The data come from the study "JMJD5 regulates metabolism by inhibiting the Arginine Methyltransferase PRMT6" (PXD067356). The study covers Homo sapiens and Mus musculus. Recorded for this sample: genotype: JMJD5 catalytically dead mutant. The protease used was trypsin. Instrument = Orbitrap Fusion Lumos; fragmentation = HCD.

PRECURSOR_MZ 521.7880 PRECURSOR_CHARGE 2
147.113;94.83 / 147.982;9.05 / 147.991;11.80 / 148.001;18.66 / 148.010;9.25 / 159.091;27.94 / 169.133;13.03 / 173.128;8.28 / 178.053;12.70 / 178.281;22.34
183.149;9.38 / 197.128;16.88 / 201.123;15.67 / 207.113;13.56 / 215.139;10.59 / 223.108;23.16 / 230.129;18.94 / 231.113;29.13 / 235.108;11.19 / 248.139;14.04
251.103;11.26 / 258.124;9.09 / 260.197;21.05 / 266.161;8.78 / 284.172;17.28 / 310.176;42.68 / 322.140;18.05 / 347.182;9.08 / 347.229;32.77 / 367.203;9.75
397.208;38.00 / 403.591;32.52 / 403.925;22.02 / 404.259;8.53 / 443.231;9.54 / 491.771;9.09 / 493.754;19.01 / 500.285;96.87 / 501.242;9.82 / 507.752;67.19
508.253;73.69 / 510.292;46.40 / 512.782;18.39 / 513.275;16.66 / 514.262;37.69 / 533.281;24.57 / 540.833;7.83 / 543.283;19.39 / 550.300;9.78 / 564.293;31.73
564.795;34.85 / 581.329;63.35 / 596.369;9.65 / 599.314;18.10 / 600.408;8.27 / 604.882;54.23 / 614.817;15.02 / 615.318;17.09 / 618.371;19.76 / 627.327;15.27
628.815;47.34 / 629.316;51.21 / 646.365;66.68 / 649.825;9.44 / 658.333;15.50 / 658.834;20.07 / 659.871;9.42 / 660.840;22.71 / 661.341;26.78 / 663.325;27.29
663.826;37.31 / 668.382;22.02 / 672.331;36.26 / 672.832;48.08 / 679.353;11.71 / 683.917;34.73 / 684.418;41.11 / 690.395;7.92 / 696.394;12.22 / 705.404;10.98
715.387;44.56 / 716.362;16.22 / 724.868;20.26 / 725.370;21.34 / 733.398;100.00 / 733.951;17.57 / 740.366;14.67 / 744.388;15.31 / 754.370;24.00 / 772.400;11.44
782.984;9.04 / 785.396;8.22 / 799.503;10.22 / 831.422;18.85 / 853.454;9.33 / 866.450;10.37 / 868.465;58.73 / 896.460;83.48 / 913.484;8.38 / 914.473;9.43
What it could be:
#1 (carb)-FRSVISYK [85%]
Mods: carbamylation on the N-terminus | Calculated mass: 1041.5607 Da | Precursor mass error: +0.7 ppm | Share of listed intensity explained: 28% | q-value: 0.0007 | Source protein: ATP synthase F(1) complex subunit gamma, mitochondrial (ATP5F1C, P36542) | Location: 190-197 | Organism: Homo sapiens
Fragment ions:
147.11 y1
310.18 y2
397.21 y3
510.29 y4
696.39 y6
347.18 b2
533.28 b4
646.37 b5
733.40 b6
367.20 b6^2+
896.46 b7
715.39 b6-18
618.37 a5
705.40 a6
868.47 a7
512.78 precursor-18^2+
513.28 precursor-17^2+